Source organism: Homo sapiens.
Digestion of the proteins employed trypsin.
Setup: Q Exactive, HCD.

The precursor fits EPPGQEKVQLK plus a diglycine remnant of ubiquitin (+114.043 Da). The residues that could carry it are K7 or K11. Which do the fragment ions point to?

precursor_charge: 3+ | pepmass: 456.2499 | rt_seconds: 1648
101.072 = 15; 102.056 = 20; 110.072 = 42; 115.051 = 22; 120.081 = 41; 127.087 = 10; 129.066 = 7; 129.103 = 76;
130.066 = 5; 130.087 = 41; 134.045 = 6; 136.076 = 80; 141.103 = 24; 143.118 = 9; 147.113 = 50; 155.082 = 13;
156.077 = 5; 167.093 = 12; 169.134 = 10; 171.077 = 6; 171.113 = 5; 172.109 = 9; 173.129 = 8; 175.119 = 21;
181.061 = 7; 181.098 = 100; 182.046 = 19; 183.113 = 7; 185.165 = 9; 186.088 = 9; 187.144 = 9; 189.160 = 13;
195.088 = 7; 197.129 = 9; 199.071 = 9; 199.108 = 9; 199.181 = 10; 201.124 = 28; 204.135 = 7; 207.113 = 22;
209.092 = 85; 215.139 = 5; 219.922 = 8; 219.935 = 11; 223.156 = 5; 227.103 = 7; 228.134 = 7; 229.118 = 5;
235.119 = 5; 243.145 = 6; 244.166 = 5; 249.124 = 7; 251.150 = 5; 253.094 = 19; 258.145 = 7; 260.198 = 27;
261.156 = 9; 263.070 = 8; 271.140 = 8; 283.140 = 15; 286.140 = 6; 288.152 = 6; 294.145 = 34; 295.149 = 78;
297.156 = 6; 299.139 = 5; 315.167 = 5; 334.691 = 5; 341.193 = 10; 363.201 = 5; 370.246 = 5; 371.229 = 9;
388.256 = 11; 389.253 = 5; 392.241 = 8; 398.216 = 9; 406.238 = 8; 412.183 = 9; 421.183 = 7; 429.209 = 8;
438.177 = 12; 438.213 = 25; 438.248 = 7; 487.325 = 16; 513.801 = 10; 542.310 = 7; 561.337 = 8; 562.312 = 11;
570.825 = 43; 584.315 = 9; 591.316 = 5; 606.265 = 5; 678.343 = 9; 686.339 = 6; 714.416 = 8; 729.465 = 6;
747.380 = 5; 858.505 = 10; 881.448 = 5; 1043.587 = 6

Modification at K7 explains y1 at 147.113, y2 at 260.198 and y4 at 487.325; modification at K11 does not. The site is K7: EPPGQEK(+114.04)VQLK.

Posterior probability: 0.99
Peak annotations: {"b2-H2O": 209.092, "y1-H2O": 129.103, "y1": 147.113, "y9^2": 570.825, "y1-NH3": 130.087, "y2": 260.198, "a1": 102.056, "y4": 487.325, "int PGQ": 283.140, "Q immonium": 101.072, "y3": 388.256, "y9-NH3^2": 562.312, "y6": 858.505, "y3-NH3": 371.229, "a2": 199.108, "int PGQE": 412.183, "b2": 227.103, "y5": 729.465, "y8": 1043.587, "y4^2": 244.166, "y3-H2O": 370.246}